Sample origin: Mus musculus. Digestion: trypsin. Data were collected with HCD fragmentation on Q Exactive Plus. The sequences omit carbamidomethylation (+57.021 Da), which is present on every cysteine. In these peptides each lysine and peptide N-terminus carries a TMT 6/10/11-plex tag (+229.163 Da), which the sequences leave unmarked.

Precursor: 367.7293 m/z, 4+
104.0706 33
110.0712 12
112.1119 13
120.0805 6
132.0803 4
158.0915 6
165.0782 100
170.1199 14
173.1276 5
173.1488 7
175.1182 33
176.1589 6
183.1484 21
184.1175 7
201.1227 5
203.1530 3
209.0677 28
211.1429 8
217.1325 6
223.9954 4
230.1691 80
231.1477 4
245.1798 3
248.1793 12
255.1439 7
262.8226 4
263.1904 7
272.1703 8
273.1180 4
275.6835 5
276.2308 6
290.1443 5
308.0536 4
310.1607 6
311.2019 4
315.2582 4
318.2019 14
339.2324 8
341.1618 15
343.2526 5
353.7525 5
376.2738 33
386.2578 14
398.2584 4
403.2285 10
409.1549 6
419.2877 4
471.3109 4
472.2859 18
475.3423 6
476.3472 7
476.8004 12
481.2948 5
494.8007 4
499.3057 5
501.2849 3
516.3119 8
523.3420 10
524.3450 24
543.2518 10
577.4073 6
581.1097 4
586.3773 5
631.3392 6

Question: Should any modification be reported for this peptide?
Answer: None.

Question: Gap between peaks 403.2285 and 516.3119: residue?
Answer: A difference of 113.0834 is observed; it matches leucine or isoleucine (L/I), residue mass 113.0841.

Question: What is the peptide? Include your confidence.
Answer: HIKDLLDR
Assignment confidence: very high
Alternatives: none close

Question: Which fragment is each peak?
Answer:
- immonium H, 110.07
- y1-NH3, 158.09
- y1, 175.12
- b1++, 184.12
- tag ion, 230.17
- y2-NH3, 273.12
- y2, 290.14
- b4+++, 318.20
- a1, 339.23
- y3, 403.23
- b3++, 419.29
- b4++, 476.80
- y6++, 494.80
- y4, 516.31
- int IKD, 586.38
- y5, 631.34

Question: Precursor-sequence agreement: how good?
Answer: The theoretical m/z is 367.7316, which gives an error of -6.4 ppm.

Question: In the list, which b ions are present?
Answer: b1, b3 and b4.